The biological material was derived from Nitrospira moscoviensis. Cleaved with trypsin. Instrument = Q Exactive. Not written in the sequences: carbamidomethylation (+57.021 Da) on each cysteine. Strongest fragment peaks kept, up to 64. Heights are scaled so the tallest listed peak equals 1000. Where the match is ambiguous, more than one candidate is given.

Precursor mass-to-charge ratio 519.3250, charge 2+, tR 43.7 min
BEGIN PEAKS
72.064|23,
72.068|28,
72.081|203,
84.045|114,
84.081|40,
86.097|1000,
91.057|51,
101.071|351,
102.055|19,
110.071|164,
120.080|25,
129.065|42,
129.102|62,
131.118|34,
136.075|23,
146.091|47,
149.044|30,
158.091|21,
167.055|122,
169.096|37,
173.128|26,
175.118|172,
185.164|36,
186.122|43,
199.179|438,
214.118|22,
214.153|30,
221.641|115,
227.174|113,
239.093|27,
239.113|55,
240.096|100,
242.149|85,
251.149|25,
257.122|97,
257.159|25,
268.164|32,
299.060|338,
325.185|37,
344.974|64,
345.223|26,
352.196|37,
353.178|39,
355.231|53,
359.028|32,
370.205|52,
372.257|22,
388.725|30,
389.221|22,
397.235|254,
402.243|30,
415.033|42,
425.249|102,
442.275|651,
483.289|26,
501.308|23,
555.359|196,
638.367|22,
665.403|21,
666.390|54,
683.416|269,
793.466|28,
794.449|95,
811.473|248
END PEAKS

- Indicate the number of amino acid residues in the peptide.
  9 amino acid residues.

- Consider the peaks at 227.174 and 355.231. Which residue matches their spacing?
  Delta = 128.057; match: glutamine (Q) (residue mass 128.059).

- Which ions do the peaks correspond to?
  175.118: y1; 345.223: y3; 442.275: y4; 221.641: y4++; 555.359: y5; 683.416: y6; 811.473: y7; 227.174: b2; 355.231: b3; 483.289: b4; 158.091: y1-NH3; 257.159: y2-NH3; 425.249: y4-NH3; 666.390: y6-NH3; 794.449: y7-NH3; 199.179: a2; 169.096: internal PA; 214.153: internal LQ-CO; 242.149: internal LQ; 257.122: internal QQ; 268.164: internal PAV; 370.205: internal LQQ; 72.081: Imm-V; 84.045: Imm-Q-NH3; 86.097: Imm-L/I; 101.071: Imm-Q

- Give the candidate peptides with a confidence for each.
  1) LLQQIPAVR - 99%

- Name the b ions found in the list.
  b2, b3 and b4.